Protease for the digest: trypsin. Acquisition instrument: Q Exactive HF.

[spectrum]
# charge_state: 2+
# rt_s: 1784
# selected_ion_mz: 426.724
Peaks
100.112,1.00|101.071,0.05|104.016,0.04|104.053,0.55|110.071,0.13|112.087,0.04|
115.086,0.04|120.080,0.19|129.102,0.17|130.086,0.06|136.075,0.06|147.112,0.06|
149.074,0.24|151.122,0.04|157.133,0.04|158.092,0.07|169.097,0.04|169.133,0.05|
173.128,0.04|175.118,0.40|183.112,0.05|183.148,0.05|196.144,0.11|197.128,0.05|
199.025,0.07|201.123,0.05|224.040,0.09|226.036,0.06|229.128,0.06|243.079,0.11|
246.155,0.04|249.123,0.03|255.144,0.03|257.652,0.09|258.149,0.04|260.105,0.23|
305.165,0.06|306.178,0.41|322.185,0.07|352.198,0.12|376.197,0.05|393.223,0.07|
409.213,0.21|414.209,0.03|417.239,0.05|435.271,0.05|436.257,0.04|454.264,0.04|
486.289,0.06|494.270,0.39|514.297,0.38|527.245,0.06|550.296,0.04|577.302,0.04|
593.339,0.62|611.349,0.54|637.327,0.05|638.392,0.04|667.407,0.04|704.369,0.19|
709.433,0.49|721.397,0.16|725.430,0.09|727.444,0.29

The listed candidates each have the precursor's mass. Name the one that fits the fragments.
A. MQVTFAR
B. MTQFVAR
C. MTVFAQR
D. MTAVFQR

The peptide is MQVTFAR (A).

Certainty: 0.99
Explained peaks:
imm Q 101.07
imm M 104.05
imm R-NH3 112.09
imm F 120.08
y1-NH3 158.09
y1 175.12
y2-NH3 229.13
b2-NH3 243.08
y2 246.16
b2 260.11
y6-H2O^2 352.20
y3-NH3 376.20
y3 393.22
y4 494.27
y5 593.34
y6-NH3 704.37
y6 721.40